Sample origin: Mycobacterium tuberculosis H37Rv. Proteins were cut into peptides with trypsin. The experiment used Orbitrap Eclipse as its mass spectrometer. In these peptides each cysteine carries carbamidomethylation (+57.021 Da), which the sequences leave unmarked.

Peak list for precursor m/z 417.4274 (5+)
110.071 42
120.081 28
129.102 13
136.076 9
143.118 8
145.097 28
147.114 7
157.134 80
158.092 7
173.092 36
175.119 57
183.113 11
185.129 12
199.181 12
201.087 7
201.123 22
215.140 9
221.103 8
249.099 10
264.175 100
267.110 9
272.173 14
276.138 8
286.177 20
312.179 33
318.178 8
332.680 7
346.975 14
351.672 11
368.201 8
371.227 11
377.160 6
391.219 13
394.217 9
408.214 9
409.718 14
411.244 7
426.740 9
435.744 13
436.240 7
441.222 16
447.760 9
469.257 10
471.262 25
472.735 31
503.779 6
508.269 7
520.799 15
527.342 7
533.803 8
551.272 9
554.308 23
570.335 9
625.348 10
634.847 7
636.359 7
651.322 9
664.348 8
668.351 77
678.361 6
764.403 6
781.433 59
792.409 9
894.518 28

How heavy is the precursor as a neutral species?
Using (m/z − 1.00728) × 5, the mass is 2082.101 Da.

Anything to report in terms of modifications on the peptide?
No, there is none to report.

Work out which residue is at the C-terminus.
That is arginine (R).

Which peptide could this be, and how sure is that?
IEHQVAHEVVAEVDVRPR [0.99]

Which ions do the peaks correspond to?
264.175 is y4++ | 175.119 is y1+ | 110.071 is immonium H | 472.735 is b8++ | 471.262 is y8++ | 520.799 is y9++ | 272.173 is y2+ | 435.744 is y7++ | 371.227 is y6++ | 625.348 is y5-NH3+ | 469.257 is y12+++ | 408.214 is b7++ | 570.335 is y10++ | 426.740 is y7-H2O++ | 215.140 is a2+ | 158.092 is y1-NH3+ | 527.342 is y4+ | 634.847 is y11++ | 411.244 is y3-NH3+ | 678.361 is b6+

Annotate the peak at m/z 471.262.
m/z 471.262 corresponds to y8++, i.e. the last 8 residues (AEVDVRPR), charge 2+.

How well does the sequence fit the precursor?
Error in ppm: +1.7 (calculated m/z 417.4267).